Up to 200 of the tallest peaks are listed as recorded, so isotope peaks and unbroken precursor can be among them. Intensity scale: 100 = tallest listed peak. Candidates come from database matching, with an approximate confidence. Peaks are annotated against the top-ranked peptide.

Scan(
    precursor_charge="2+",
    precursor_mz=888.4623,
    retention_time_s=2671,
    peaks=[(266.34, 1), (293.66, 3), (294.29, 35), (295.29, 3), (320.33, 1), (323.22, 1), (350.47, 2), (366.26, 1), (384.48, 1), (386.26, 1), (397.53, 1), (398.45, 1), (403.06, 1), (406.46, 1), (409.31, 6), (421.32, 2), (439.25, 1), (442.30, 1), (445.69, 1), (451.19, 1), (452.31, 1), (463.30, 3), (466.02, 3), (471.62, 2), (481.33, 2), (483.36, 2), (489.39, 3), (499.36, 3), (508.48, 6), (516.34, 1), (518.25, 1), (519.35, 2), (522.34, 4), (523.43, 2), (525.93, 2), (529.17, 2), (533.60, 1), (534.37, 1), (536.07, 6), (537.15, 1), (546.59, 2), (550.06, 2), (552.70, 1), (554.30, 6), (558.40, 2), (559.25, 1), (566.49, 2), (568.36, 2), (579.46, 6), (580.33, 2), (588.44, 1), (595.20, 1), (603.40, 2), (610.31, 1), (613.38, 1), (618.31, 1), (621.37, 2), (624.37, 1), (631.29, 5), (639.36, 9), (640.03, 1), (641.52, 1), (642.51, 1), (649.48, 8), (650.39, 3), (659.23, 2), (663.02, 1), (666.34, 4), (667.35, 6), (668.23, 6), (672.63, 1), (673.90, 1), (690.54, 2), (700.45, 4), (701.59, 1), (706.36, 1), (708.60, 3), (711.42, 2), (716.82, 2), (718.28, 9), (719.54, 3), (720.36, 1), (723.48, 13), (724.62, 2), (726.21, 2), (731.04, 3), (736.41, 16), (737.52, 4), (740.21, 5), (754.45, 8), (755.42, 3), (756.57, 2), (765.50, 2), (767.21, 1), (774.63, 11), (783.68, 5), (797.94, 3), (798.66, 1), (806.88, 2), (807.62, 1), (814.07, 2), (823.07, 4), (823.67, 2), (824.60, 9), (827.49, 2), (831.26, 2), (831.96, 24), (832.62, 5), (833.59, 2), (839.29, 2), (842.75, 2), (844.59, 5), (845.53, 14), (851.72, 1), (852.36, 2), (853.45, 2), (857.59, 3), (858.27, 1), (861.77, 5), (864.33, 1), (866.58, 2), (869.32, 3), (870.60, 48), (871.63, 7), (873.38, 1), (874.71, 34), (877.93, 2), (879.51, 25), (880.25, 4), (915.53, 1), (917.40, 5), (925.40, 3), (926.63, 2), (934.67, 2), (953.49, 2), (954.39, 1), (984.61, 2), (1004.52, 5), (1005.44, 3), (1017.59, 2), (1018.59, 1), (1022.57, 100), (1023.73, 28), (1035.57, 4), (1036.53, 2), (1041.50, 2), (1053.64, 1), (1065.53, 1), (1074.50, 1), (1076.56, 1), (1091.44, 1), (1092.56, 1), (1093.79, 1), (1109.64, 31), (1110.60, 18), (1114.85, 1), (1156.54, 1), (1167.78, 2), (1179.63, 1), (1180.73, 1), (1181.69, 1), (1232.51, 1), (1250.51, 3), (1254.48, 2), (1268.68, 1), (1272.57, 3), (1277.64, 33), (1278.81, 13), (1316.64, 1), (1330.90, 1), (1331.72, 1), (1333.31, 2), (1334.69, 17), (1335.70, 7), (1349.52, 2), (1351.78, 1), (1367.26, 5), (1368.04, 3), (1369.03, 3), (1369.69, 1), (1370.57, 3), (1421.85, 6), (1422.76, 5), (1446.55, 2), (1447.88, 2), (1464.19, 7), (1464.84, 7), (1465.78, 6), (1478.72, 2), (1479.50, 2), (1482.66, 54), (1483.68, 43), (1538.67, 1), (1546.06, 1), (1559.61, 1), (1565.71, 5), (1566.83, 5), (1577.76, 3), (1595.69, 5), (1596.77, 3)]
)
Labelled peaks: y2 +IR[+6.0201] (294.29), y3 +D (409.31), y4 +V (508.48), y5 +A (579.46), y6 +S (666.34), y7 +G (723.48), y8 +T (824.60), y9++ +T (463.30), y10 +P (1022.57), y11 +S (1109.64), y13 +PA (1277.64), y14 +G (1334.69), y15 +S (1421.85), y15++ (711.42), y16 +G (1478.72), y18++ +PS (831.96), b6 (499.36), b8 +PA (667.35), b9 +S (754.45), b13 (1110.60), b17 (1482.66), y10-H2O (1004.52), y17-H2O++ (774.63), b9-H2O (736.41), b12-H2O (1035.57), b18-H2O (1577.76), a7 (568.36), a8 or y13++ (639.36), precursor-H2O++ (879.51), y5 iso1 (580.33), y7 iso1 (724.62), b9-H2O iso1 (737.52), b9 iso1 (755.42), y10-H2O iso1 (1005.44), y10 iso1 (1023.73), b12-H2O iso1 (1036.53), y13 iso1 (1278.81), y14 iso1 (1335.70), y15 iso1 (1422.76), b17 iso1 (1483.68)
Peptide candidates:
- LPSGSGPASPTTGSAVDIR[+6.0201] | 99%
Modified residues: a heavy SILAC label on R19
Molecular formula: C68[13C]6H124N22O28
Calculated monoisotopic mass: 1774.9157 Da
Error: -3.2 ppm
Neutral mass: 1774.910 Da

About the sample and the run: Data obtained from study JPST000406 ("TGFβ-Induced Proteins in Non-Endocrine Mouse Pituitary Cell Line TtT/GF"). The sample was sourced from Mus musculus. Recorded for this sample: strain: TtT/GF; material: cultured cells; silac mix: vehicle (light) and TGFβ (heavy); fraction: fraction 13. Cleavage enzyme: trypsin. MS/MS acquired on LTQ Orbitrap. Fragments were measured at unit resolution, so match them within 0.5 m/z.